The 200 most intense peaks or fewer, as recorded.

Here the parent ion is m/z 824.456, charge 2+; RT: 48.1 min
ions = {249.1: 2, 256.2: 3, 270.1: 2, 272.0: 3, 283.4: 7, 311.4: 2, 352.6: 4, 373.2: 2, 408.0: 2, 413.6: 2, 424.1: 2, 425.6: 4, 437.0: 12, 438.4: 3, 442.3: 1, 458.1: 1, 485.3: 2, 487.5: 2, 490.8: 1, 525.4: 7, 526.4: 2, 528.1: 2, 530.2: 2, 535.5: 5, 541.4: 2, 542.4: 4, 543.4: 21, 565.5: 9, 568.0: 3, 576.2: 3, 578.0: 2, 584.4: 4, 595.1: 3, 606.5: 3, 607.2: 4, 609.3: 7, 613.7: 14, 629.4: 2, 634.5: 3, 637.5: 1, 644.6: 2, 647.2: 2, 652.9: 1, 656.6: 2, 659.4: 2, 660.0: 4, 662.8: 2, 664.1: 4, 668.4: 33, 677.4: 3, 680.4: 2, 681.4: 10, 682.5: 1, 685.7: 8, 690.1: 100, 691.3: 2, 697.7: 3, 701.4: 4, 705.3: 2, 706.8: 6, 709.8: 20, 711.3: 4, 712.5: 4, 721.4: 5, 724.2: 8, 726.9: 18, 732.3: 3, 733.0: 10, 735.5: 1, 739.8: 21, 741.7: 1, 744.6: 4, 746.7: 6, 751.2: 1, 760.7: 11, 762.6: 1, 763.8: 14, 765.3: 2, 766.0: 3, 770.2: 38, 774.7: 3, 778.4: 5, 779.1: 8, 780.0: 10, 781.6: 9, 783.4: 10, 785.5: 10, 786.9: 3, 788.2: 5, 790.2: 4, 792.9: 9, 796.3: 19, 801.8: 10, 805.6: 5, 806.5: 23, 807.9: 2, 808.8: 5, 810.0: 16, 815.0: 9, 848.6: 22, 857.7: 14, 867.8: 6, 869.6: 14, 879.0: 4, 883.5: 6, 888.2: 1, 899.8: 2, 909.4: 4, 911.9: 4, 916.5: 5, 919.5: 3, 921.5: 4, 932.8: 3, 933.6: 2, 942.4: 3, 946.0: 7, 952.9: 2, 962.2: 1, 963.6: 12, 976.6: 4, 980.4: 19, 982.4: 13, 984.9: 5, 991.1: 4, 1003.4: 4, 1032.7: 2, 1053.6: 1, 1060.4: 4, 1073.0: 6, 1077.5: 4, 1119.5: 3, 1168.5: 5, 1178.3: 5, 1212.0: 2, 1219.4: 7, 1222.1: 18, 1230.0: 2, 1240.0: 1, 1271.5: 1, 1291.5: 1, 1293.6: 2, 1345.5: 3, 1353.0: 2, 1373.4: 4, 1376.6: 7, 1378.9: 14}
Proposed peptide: GIVPLDNSLAPEGLPR (99%)
Modified residues: none; Cleavages seen: 2 of 15; Neutral mass: 1646.897 Da; Order taken from the database: G1-V3, P4-A10, P11-R16
What each peak is:
| m/z | ion |
|---|---|
| 668.4 | y6 |
| 690.1 | y13 2+ |
| 739.8 | y14 2+ or y7 |
| 778.4 | b8-H2O |
| 796.3 | b8 or y15 2+ |
| 963.6 | b10-NH3 |
| 980.4 | b10 |
| 1378.9 | y13 |

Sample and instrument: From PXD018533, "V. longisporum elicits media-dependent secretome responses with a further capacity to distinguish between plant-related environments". Taxon: Verticillium longisporum. Experimental condition: strain: Vl43; material: culture supernatant (exoproteome); medium: simulated xylem medium; time: 4 days in test medium after 4 days pre-culture. Digested with trypsin. The fragmentation method was CID, and the measurements were made on LTQ Orbitrap Velos. Low-resolution MS/MS; allow 0.5 m/z on fragment masses.